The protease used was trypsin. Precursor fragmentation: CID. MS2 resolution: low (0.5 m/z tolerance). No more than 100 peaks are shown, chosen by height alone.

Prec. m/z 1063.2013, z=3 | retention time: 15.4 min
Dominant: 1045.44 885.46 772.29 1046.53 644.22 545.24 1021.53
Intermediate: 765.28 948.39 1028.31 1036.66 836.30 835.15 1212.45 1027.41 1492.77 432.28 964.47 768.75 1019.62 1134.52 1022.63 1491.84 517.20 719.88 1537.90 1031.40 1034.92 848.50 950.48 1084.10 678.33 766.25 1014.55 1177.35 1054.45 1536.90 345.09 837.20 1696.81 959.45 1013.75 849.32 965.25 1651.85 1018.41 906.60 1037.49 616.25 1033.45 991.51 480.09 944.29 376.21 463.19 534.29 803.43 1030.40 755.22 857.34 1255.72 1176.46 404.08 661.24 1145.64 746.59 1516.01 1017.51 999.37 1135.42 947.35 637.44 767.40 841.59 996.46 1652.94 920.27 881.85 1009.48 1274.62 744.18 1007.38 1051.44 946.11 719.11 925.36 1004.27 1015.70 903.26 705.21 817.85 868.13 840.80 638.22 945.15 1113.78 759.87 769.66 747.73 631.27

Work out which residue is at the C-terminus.
It is lysine (K).

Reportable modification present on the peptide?
Yes, as follows: a TMT 6/10/11-plex tag on the N-terminus, a TMT 6/10/11-plex tag on K1, carbamidomethylation on C10 and a TMT 6/10/11-plex tag on K23.

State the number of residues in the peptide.
Residues: 23.

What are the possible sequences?
[TMT6plex]-K[TMT6plex]QEDGEEYVC[Carbamidomethyl]PMELGQASGSASK[TMT6plex], probability 0.99

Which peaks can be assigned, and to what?
1021.53	y9
765.28	y6
948.39	y16-H2O²⁺
836.30	y7
1212.45	b17²⁺
1027.41	b13²⁺
964.47	y8
768.75	b9²⁺
1134.52	y10
1022.63	y9 isotope
1491.84	y13
517.20	y3-NH3
1084.10	b14²⁺
678.33	y5
766.25	y6 isotope
1536.90	b9
837.20	y7 isotope
1696.81	b10
959.45	b4
1651.85	y14
1018.41	b13-H2O²⁺
376.21	y1
463.19	y2
534.29	y3
1255.72	b18²⁺
1176.46	b16²⁺
661.24	y5-NH3
1145.64	b6
746.59	y13²⁺
1135.42	y10 isotope
947.35	y8-NH3
1652.94	y14 isotope
1274.62	b7

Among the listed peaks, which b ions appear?
b4, b6, b7, b9, b10, b13, b14, b16, b17 and b18.